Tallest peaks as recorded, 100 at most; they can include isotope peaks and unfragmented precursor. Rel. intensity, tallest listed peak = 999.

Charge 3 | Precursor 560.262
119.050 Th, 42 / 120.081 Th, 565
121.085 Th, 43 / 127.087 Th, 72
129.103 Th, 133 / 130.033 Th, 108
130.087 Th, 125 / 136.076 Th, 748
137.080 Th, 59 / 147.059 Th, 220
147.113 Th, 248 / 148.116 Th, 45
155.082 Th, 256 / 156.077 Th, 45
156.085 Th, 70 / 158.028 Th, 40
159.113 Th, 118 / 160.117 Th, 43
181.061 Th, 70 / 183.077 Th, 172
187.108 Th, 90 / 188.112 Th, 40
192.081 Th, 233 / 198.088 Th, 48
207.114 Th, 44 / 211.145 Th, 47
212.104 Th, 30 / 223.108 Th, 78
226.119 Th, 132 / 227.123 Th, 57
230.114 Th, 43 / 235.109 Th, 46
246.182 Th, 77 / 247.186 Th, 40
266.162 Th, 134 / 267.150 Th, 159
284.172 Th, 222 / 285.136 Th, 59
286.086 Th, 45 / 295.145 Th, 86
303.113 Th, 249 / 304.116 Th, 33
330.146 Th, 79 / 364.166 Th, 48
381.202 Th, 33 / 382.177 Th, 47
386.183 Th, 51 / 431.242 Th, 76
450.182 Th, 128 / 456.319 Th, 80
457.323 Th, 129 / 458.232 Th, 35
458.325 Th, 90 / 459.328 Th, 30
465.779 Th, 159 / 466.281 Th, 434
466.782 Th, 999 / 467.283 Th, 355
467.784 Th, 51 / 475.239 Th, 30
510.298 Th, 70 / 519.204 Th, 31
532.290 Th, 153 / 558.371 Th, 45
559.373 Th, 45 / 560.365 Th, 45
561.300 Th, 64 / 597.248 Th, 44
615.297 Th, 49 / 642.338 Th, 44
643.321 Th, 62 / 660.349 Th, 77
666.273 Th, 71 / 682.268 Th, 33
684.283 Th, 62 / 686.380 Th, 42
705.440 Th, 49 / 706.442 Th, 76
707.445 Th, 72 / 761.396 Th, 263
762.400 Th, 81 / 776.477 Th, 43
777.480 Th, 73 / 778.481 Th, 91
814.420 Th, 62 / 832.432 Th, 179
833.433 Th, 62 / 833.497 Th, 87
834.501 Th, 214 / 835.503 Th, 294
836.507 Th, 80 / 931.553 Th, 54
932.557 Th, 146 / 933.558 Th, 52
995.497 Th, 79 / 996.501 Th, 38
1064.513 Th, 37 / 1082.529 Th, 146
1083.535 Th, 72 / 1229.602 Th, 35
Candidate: C[Propionamide]QFFSYATQTFHK, probability 75%
Ion assignments: imm. Y 136.08 | imm. F 120.08 | y6 761.40 | b2 303.11 | y1 147.11 | y2 284.17 | a1 147.06 | y7 832.43 | internal-FF-CO 267.15 | y4 532.29 | y9 1082.53 | y2-H2O 266.16 | y1-H2O 129.10 | b3 450.18 | y1-NH3 130.09 | internal-FF 295.15 | y6 iso1 762.40 | y8 995.50 | y5 660.35 | y3 431.24 | y9 iso1 1083.54 | b5-H2O 666.27 | y5-NH3 643.32 | y7 iso1 833.43 | y7-H2O 814.42 | b5 684.28 | internal-FH 285.14 | imm. Y iso1 137.08 | internal-TFH 386.18 | y10^2+ 615.30 | internal-FFS-H2O 364.17 | internal-FFS 382.18 | internal-FS 235.11 | y1 iso1 148.12 | b2-NH3 286.09 | b4 597.25 | y5-H2O 642.34 | internal-FS-CO 207.11 | internal-TQ 230.11 | imm. F iso1 121.09 | y8 iso1 996.50 | y9-H2O 1064.51 | y10 1229.60 | y6^2+ 381.20 | b2 iso1 304.12 | internal-TQ-H2O 212.10

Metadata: Sampled organism(s): Homo sapiens. Sample conditions: material: pulmonary fibroblasts; fraction: gel band 7; extract: silver-stained gel band, in-gel tryptic digest. enzyme=trypsin. MS instrument: Orbitrap Eclipse | fragmentation: HCD.